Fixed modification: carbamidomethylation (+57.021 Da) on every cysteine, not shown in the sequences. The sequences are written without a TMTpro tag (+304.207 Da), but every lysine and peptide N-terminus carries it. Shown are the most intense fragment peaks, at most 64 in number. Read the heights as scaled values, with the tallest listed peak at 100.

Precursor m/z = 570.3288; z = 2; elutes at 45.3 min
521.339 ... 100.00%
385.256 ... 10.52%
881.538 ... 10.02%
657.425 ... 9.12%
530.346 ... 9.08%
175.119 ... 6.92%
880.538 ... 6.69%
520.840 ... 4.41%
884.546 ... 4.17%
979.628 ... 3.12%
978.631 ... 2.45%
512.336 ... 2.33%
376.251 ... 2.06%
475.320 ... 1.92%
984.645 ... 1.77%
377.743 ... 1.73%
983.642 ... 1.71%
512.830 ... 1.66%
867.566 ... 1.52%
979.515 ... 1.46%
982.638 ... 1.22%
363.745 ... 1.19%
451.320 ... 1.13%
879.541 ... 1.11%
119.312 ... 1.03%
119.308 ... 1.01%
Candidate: AVLS[+79.9663]PIR - 95%
Modified residues: phosphorylation on S4
Mass error: -0.5 ppm
Bonds covered: 4 of 6
Precursor neutral mass: 1138.643 Da
Order not shown by the fragments: L3-S4, P5-I6
Peak labels:
521.339 ... 100.00% prec-H3PO4 2+
385.256 ... 10.52% y3
881.538 ... 10.02% unknown
657.425 ... 9.12% b4-H3PO4
530.346 ... 9.08% unknown
175.119 ... 6.92% y1
880.538 ... 6.69% unknown
520.840 ... 4.41% unknown
884.546 ... 4.17% unknown
979.628 ... 3.12% unknown
978.631 ... 2.45% unknown
512.336 ... 2.33% unknown
376.251 ... 2.06% b1
475.320 ... 1.92% b2
984.645 ... 1.77% unknown
377.743 ... 1.73% unknown
983.642 ... 1.71% unknown
512.830 ... 1.66% unknown
867.566 ... 1.52% b6-H3PO4
979.515 ... 1.46% unknown
982.638 ... 1.22% unknown
363.745 ... 1.19% unknown
451.320 ... 1.13% unknown
879.541 ... 1.11% unknown
119.312 ... 1.03% unknown
119.308 ... 1.01% unknown

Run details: Sample from Mus musculus. Digestion of the proteins employed trypsin. The fragmentation method was HCD.